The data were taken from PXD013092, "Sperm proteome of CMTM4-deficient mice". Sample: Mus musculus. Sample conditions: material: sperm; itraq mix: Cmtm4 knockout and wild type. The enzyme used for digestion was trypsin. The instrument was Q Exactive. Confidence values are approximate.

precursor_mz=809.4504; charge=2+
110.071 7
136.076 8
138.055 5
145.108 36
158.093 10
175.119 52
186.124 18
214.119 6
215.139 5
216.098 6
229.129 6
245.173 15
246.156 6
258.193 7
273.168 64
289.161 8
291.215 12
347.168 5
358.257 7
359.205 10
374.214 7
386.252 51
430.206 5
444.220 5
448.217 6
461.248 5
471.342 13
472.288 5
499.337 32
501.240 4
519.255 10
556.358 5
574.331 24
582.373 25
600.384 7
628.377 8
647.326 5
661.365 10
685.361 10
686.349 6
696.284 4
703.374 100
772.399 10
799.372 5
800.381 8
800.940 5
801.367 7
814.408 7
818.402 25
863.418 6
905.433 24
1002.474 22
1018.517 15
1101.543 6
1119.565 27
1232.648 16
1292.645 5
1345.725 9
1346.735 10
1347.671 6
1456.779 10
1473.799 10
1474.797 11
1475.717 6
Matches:
  (itraq4)-QLLTLSN(deam)ELSQAR | 99%
PTMs: an iTRAQ 4-plex tag on the N-terminus and deamidation on N7 | Error: +0.4 ppm | Explained intensity: 71% | Source protein: Ezrin (Ezr, P26040) | Residues: 530-542 | Observed mass: 1616.886 Da | Order not fixed by the main ion series: none
Matched peaks: {"y6": 703.374, "b1": 273.168, "y1": 175.119, "b2": 386.252, "tag ion": 145.108, "b3": 499.337, "y10": 1119.565, "y7": 818.402, "b4-H2O": 582.373, "y8": 905.433, "y5": 574.331, "y11": 1232.648, "a1": 245.173, "y9": 1018.517, "a3": 471.342, "y6-H2O": 685.361, "y12+i": 1346.735, "y1-NH3": 158.093, "y12": 1345.725, "a2": 358.257, "y3": 374.214, "y7-NH3": 801.367, "b4": 600.384, "y2": 246.156, "int(SQ)": 216.098, "y2-NH3": 229.129, "y6-NH3": 686.349, "int(LT)": 215.139, "y4": 461.248, "parent-NH3(2+)": 800.940, "y4-NH3": 444.220}